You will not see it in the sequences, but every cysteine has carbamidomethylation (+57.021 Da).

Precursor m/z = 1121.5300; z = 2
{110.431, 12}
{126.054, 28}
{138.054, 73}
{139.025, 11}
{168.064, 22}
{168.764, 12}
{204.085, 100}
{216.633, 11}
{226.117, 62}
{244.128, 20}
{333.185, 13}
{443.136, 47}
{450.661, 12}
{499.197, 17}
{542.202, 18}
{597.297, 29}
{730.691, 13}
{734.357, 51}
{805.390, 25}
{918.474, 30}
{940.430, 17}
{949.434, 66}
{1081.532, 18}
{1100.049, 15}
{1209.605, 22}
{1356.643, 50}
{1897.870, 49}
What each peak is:
  333.185 y3 +ASR
  597.297 y5 +TY
  734.357 y6 +H
  805.390 y7 +A
  918.474 y8 +L
  1081.532 y9 +Y
  1209.605 y10 +Q
  1356.643 y11 +F
  1897.870 y16
  949.434 y16++
  244.128 b2 +(carb)-SL
  940.430 y16-H2O++
  226.117 b2-H2O
  443.136 int PDDD
  542.202 int PDDDV
Top hit: (carb)-SLTPDDDVFQYLAHTYASR, probability 99%
PTMs: carbamylation on the N-terminus; Formula: C99H144N26O34; Theoretical neutral mass: 2241.0338 Da; Error: +5.2 ppm; Intensity explained: 61%; Bonds covered: 10 of 18

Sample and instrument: Organism: Homo sapiens. The sample: material: urine; clinical group: healthy; extract: protein fraction (ultrafiltration retentate, digested); fraction: fraction 3-5; method: LC-MS/MS, Q Exactive. Fragmentation was carried out by HCD.